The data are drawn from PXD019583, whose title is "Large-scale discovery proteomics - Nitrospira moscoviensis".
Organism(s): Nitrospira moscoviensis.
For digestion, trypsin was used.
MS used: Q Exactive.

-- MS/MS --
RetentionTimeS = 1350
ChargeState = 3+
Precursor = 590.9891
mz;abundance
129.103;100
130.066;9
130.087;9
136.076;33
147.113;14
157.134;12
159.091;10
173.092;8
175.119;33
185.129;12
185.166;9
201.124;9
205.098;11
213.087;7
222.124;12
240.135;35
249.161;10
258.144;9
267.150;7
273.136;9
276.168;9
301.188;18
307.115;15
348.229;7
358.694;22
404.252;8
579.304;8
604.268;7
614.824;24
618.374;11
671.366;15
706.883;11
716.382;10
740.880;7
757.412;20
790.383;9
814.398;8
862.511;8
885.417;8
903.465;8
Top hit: EKTAIAAALADAENRAR
Estimated confidence: very likely
Competing matches: n/a
Intensity explained: 36% | Bonds covered: 7 of 16 | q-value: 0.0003 | Protein: OmpA-like domain-containing protein (NITMOv2_2507, A0A0K2GD97) | Location: 165-181 | Taxon: Nitrospira moscoviensis | Measured neutral mass: 1769.945 Da | Residues whose order the peaks leave open: E1-K2, A7-D11, A12-A16
Fragment ions: 175.119: y1, 240.135: b2-H2O, 258.144: b2, 301.188: int KTA, 358.694: y6^2, 579.304: y11^2, 614.824: y12^2, 671.366: y13^2, 706.883: y14^2, 716.382: y6, 757.412: y15^2, 885.417: y8-NH3